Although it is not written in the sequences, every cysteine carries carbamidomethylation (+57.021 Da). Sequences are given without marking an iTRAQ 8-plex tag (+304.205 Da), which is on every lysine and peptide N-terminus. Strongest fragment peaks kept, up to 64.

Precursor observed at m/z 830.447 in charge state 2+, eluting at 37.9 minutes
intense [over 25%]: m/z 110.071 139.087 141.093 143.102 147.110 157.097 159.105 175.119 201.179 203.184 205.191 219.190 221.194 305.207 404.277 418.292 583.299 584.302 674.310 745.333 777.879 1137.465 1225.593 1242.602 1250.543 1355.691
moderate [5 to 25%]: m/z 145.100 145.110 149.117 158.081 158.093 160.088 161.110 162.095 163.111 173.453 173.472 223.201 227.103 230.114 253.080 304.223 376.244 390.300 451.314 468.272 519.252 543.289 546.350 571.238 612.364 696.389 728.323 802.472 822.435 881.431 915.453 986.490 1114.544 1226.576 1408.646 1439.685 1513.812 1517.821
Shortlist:
1. LQQAGLPETQDR, 99%
PTMs: only the fixed ones | Elemental formula: C63[13C]7H118N21[15N]O24 | Bond coverage: 7 of 11 | Observed mass: 1658.879 Da | Peptide ends: one end was not made by the enzyme
Assignments: 158.093 (y1-NH3) | 175.119 (y1) | 390.300 (a1) | 418.292 (b1) | 519.252 (y4) | 546.350 (b2) | 571.238 (internal-PETQD) | 728.323 (y6-NH3) | 802.472 (b5) | 915.453 (y8) | 986.490 (y9) | 1114.544 (y10) | 1225.593 (y11-NH3) | 1242.602 (y11)

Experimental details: Sampled organism(s): Sus scrofa domesticus. Conditions of this sample: run type: fraction series; strain: Duroc x Landrace x Large White crossbred; material: longissimus dorsi skeletal muscle; multiplexed diets: control (1.31% lysine), lysine deficiency (0.83% lysine), lysine rescue, pooled reference; fraction: 10. The digest was prepared with trypsin. Data were collected with HCD fragmentation on Orbitrap Fusion.